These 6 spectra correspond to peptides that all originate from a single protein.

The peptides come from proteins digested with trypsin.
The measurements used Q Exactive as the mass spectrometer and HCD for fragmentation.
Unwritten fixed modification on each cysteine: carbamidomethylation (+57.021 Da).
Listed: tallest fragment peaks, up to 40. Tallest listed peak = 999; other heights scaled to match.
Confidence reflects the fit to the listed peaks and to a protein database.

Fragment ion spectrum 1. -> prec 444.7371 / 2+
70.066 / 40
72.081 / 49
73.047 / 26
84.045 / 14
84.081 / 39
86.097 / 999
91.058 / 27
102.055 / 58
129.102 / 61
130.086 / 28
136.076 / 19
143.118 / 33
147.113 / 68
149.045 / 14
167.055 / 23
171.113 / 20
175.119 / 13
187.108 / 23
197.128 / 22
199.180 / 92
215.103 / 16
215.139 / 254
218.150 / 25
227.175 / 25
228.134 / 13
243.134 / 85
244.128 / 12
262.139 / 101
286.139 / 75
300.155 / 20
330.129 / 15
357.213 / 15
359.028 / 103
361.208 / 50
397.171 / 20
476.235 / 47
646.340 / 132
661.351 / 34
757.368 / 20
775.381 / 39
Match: LEGIDVDK (confidence 0.99)
Assignments: imm L/I (86.097), a2 (215.139), y6 (646.340), y2 (262.139), b2 (243.134), internal-GID (286.139), y1 (147.113), y1-H2O (129.102), imm E (102.055), y3 (361.208), imm V (72.081), y4 (476.235), y7 (775.381), imm K-NH3 (84.081), internal-GI-CO (143.118), y1-NH3 (130.086), internal-DV-CO (187.108), y7-H2O (757.368), b3 (300.155), internal-GI (171.113), internal-DV (215.103), internal-DVD (330.129), imm E-H2O (84.045), y2-H2O (244.128)

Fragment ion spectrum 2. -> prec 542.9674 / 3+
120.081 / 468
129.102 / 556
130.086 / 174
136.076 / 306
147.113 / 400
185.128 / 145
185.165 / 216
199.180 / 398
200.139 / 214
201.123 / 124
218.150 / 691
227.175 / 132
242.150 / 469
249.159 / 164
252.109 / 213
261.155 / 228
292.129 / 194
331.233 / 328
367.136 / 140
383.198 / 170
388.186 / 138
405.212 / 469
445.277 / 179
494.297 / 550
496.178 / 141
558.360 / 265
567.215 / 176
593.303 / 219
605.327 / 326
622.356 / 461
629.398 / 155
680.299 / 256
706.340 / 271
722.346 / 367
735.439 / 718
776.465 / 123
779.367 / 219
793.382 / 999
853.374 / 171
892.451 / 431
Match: ILNHDEAVLQYIAK (confidence 0.99)
Assignments: b7 (793.382), y6 (735.439), y2 (218.150), y1-H2O (129.102), y4 (494.297), internal-LQ (242.150), internal-LQY (405.212), y5 (622.356), b8 (892.451), y1 (147.113), a2 (199.180), b6 (722.346), y3 (331.233), y5-NH3 (605.327), imm Y (136.076), b5 (593.303), y2-H2O (200.139), internal-NH (252.109), internal-QY (292.129), y1-NH3 (130.086), internal-IA (185.128), internal-NHDE (496.178), internal-NHD (367.136), b7-H2O 2+ (388.186), b2 (227.175), y2-NH3 (201.123)

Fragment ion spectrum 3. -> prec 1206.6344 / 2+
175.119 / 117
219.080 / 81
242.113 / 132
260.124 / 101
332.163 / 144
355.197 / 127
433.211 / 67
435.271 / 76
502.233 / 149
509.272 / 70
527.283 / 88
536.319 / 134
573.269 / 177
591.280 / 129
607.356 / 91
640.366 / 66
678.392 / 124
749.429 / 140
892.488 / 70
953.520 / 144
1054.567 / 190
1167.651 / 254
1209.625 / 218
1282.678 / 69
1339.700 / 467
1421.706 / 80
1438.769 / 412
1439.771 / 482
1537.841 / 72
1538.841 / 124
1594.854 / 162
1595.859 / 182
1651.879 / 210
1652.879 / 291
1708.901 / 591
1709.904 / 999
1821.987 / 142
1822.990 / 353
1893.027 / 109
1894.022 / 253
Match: SATLM[+15.9949]ALGGGVVGDITGFAAATFLR (confidence 0.99)
Assignments: y18 isotope (1709.904), y18 (1708.901), y14 isotope (1439.771), y13 (1339.700), y14 (1438.769), y17 isotope (1652.879), y11 (1167.651), y17 (1651.879), y10 (1054.567), y16 isotope (1595.859), b6-H2O (573.269), y16 (1594.854), b5-H2O (502.233), internal-LM[+15.9949]A (332.163), y9 (953.520), y19 (1821.987), y7 (749.429), y4 (536.319), b3-H2O (242.113), b6 (591.280), b4-H2O (355.197), y15 isotope (1538.841), y6 (678.392), y1 (175.119), y20 (1893.027), b3 (260.124), y5 (607.356), b6-CH4SO (527.283), internal-M[+15.9949]A (219.080), y3 (435.271), y15 (1537.841), y12 (1282.678), internal-ATLM[+15.9949] (433.211), b7-CH4SO (640.366)

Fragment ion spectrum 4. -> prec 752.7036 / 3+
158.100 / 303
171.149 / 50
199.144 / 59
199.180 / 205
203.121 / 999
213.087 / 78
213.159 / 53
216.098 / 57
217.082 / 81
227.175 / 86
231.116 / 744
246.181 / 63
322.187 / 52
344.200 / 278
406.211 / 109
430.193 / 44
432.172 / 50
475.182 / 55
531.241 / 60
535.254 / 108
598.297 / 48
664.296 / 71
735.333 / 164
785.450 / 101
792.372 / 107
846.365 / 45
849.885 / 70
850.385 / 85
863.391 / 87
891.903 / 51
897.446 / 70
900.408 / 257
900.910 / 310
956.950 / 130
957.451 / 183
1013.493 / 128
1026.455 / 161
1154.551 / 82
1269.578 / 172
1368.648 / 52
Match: MVLITDTNVDKYQAEECVK (confidence 0.99)
Assignments: a2 (203.121), b2 (231.116), y15 2+ isotope (900.910), b3 (344.200), y15 2+ (900.408), internal-LI-CO (199.180), y16 2+ isotope (957.451), y10 (1269.578), y6 (735.333), y8 (1026.455), y16 2+ (956.950), y17 2+ (1013.493), y3 (406.211), y4 (535.254), y13 2+ (792.372), y7 (863.391), internal-LI (227.175), y14 2+ isotope (850.385), y9 (1154.551), internal-TD (217.082), y5 (664.296), y14 2+ (849.885), y2 (246.181), internal-TN (216.098), internal-VL (213.159), y11 (1368.648), y15-NH3 2+ (891.903), internal-TDTN (432.172), y7-NH3 (846.365), internal-DTNV (430.193)

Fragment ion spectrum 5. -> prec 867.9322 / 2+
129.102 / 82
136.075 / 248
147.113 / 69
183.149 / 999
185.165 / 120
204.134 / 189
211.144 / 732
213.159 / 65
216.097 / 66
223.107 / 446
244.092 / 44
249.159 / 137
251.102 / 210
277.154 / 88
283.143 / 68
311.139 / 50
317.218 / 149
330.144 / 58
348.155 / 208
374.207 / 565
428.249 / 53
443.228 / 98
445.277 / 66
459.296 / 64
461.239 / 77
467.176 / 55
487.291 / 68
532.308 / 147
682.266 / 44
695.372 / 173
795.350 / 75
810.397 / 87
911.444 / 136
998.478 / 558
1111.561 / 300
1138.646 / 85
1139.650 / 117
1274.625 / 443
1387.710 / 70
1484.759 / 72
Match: SYPIYISTDYSQIGK (confidence 0.99)
Assignments: internal-PI-CO (183.149), internal-PI (211.144), internal-YPI (374.207), y9 (998.478), a2 (223.107), y11 (1274.625), y10 (1111.561), imm Y (136.075), b2 (251.102), b3 (348.155), y2 (204.134), y6 (695.372), y3 (317.218), y5 (532.308), internal-IY-CO (249.159), y8 (911.444), b4-H2O (443.228), internal-IY (277.154), y7 (810.397), y1-H2O (129.102), b4 (461.239), y13 (1484.759), y12 (1387.710), y1 (147.113), internal-PIYI (487.291), internal-SQ (216.097), y4 (445.277), b3-H2O (330.144), internal-STDY (467.176), y4-NH3 (428.249)

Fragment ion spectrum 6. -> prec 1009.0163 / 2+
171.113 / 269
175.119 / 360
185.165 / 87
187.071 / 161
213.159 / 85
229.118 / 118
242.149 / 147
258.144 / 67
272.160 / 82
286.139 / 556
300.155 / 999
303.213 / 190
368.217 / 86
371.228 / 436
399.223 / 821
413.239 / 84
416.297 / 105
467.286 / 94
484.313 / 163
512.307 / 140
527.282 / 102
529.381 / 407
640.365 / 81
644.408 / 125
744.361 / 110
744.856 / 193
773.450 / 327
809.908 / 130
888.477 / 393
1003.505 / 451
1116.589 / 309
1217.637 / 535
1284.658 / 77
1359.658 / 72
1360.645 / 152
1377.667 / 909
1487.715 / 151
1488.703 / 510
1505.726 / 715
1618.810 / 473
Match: IGEVIQCTIDDEDLIKR (confidence 0.99)
Assignments: b3 (300.155), y11 (1377.667), b4 (399.223), y12 (1505.726), internal-GEV (286.139), y10 (1217.637), y12-NH3 (1488.703), y13 (1618.810), y8 (1003.505), a4 (371.228), y4 (529.381), y7 (888.477), y1 (175.119), y6 (773.450), y9 (1116.589), b2 (171.113), y12-NH3 2+ (744.856), y2 (303.213), a5 (484.313), internal-GE (187.071), y11-NH3 (1360.645), y12-H2O (1487.715), internal-IQ (242.149), b5 (512.307), y13 2+ (809.908), y5 (644.408), internal-EV (229.118), y12-H2O 2+ (744.361), y3 (416.297), internal-VI-CO (185.165), internal-VI (213.159), a3 (272.160), b6 (640.365), y11-H2O (1359.658)

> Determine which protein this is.
3-dehydroquinate synthase (aroB, A3DDJ2, Acetivibrio thermocellus).

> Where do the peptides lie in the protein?
SYPIYISTDYSQIGK (12-26), MVLITDTNVDKYQAEECVK (37-55), SATLMALGGGVVGDITGFAAATFLR (96-120), ILNHDEAVLQYIAK (207-220), LEGIDVDK (305-312), IGEVIQCTIDDEDLIKR (337-353).

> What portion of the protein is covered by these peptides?
98 of 360 residues covered (27%).